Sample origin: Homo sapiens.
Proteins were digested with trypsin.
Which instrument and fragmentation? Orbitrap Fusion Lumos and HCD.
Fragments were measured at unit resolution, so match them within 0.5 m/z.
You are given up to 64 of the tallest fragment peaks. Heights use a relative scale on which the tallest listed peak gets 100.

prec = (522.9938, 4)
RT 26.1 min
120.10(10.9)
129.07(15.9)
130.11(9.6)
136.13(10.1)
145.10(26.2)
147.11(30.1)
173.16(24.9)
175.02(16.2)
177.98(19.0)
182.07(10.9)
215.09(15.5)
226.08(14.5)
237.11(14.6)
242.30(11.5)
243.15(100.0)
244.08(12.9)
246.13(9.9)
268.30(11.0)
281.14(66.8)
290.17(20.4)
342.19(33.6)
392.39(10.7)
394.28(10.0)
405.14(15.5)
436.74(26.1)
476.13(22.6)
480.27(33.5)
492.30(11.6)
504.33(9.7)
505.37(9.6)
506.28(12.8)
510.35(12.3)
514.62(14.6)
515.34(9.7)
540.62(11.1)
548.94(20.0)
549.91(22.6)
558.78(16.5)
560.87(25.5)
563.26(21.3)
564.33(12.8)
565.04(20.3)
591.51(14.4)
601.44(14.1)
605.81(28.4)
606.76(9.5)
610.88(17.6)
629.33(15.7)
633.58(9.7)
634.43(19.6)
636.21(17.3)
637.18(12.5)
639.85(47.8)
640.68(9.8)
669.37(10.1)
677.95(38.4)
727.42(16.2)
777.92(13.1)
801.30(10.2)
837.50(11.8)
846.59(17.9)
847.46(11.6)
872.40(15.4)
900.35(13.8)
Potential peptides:
#1 ATPQHTVSFTCESHGFSPR (firm)
Calculated mass: 2087.9483 Da; Precursor error: -1.1 ppm; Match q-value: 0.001; Residues the ladder does not order: A1-T2, P3-Q4, C11-H14, F16-P18
Fragment assignments: 175.02 (y1+) | 506.28 (y4+) | 563.26 (y5+) | 510.35 (y9++) | 560.87 (y10++) | 634.43 (y11++) | 677.95 (y12++) | 727.42 (y13++) | 777.92 (y14++) | 846.59 (y15++) | 639.85 (y17+++) | 173.16 (b2+) | 268.30 (b5++) | 636.21 (b6+) | 342.19 (y3-NH3+) | 145.10 (a2+) | 120.10 (immonium F)